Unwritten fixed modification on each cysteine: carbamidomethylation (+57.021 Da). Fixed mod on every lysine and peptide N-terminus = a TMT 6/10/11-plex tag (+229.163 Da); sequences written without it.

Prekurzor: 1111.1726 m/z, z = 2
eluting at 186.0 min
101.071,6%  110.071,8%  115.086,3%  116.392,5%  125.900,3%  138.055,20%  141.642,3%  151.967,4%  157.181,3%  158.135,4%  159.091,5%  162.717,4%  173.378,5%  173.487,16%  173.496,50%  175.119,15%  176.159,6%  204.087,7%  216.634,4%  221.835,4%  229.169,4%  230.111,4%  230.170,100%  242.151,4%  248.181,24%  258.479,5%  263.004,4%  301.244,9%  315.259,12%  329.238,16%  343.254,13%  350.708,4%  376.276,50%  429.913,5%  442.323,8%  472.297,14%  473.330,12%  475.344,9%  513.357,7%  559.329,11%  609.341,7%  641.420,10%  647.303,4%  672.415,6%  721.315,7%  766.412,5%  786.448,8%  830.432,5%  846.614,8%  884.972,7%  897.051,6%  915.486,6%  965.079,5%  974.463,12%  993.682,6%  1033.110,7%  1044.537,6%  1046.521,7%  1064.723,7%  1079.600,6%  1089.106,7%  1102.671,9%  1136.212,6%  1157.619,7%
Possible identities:
#1 IESLNEEIAFLKK (more likely than not)
#2 IESLNEELAFLKK (less likely)
Observed mass: 2220.331 Da
Explained peaks (first sequence): 230.17 = whole tag, 315.26 = a1, 343.25 = b1, 376.28 = y1, 472.30 = b2, 559.33 = b3, 672.42 = b4, 786.45 = b5, 846.61 = y3, 915.49 = b6, 993.68 = y4, 1044.54 = b7, 1064.72 = y5, 1102.67 = precursor-NH3++, 1157.62 = b8

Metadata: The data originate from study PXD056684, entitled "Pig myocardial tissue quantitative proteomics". This one is from Sus scrofa domesticus. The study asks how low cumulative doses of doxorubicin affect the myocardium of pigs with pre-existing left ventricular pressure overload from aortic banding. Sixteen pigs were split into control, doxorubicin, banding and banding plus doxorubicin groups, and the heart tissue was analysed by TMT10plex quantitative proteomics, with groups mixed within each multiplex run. Protease for the digest: trypsin. Peptides were fragmented with HCD and the spectra were recorded on Orbitrap Fusion.